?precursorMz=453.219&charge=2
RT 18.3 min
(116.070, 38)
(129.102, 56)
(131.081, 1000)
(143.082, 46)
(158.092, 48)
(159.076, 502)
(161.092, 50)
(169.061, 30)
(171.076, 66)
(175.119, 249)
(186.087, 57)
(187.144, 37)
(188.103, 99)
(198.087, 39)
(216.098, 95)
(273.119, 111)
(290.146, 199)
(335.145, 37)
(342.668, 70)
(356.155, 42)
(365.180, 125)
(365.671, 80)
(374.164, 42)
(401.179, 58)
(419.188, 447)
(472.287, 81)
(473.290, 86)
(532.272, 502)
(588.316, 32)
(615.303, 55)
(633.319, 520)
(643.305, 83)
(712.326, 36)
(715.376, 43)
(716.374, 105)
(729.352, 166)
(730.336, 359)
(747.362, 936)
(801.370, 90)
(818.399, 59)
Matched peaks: 175.12 is y1 | 290.15 is y2 | 419.19 is y3 | 532.27 is y4 | 633.32 is y5 | 747.36 is y6 | 818.40 is y7 | 159.08 is b2 | 273.12 is b3 | 374.16 is b4 | 158.09 is y1-17 | 401.18 is y3-18 | 615.30 is y5-18 | 729.35 is y6-18 | 730.34 is y6-17 | 365.18 is y6-18^2 | 365.67 is y6-17^2 | 801.37 is y7-17 | 356.16 is b4-18 | 131.08 is a2 | 186.09 is AN internal | 188.10 is NT-28 internal | 198.09 is NT-18 internal | 216.10 is NT internal
Peptide call: SANTLEDR [very strong]
Protein's organism: Homo sapiens
Observed mass: 904.423 Da
Peptide ends: one end was not made by the enzyme

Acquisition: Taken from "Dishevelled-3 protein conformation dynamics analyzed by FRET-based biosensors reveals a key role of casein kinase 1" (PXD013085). Organism of origin: Homo sapiens. Sample details: strain: HEK293; material: immunoprecipitated FLAG-DVL3 gel band from cells; genotype: FLAG-DVL3 overexpression; extract: in-gel trypsin/chymotrypsin digest, unenriched; method: nanoLC-MS/MS DDA HCD, 65 min gradient. Protease for the digest: trypsin. Precursor fragmentation: HCD.